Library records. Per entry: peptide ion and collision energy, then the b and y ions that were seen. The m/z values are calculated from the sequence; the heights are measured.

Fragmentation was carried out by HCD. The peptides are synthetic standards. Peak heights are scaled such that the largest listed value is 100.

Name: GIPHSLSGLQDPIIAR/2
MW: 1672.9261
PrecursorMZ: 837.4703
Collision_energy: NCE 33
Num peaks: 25
171.113 2 b2
175.119 11 y1
246.156 7 y2
268.166 2 b3
359.240 2 y3
405.224 7 b4
492.257 8 b5
569.377 100 y5
605.341 4 b6
684.404 6 y6
692.373 7 b7
703.891 18 y13(2+)
749.394 1 b8
752.418 71 y14(2+)
812.462 10 y7
862.478 2 b9
925.547 5 y8
982.568 20 y9
990.537 2 b10
1069.600 33 y10
1105.564 4 b11
1182.684 22 y11
1269.716 47 y12
1406.775 9 y13
1503.828 3 y14

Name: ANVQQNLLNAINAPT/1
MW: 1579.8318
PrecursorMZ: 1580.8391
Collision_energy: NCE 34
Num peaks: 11
186.087 77 b2
217.118 35 y2
285.156 49 b3
413.214 71 b4
541.273 48 b5
655.316 38 b6
768.400 100 b7
881.484 43 b8
995.527 23 b9
1066.564 73 b10
1364.728 7 b13

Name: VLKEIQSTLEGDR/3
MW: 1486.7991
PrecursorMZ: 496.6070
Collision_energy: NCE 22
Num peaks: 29
175.119 5 y1
213.160 17 b2
238.609 1 y4(2+)
290.146 2 y2
295.151 14 y5(2+)
341.255 2 b3
345.674 7 y6(2+)
347.167 40 y3
356.224 22 b6(2+)
389.190 6 y7(2+)
399.740 7 b7(2+)
450.263 12 b8(2+)
453.220 4 y8(2+)
470.297 3 b4
476.210 100 y4
506.806 5 b9(2+)
571.327 4 b10(2+)
583.381 9 b5
589.294 72 y5
638.331 61 y11(2+)
690.342 19 y6
694.873 28 y12(2+)
711.440 11 b6
777.374 43 y7
798.472 8 b7
899.520 16 b8
1012.604 3 b9
1018.516 1 y9
1147.559 1 y10

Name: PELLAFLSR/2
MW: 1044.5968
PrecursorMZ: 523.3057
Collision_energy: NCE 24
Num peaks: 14
175.119 3 y1
227.103 100 b2
262.151 9 y2
340.187 71 b3
375.235 12 y3
410.258 2 y7(2+)
453.271 24 b4
522.303 42 y4
524.308 20 b5
593.341 80 y5
671.376 6 b6
706.425 60 y6
819.509 100 y7
948.551 32 y8

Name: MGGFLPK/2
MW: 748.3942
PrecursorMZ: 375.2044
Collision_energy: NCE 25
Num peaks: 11
147.113 4 y1
189.069 7 b2
244.166 57 y2
246.091 3 b3
309.684 1 y6(2+)
357.250 6 y3
393.159 2 b4
504.318 2 y4
506.243 1 b5
561.340 13 y5
618.361 100 y6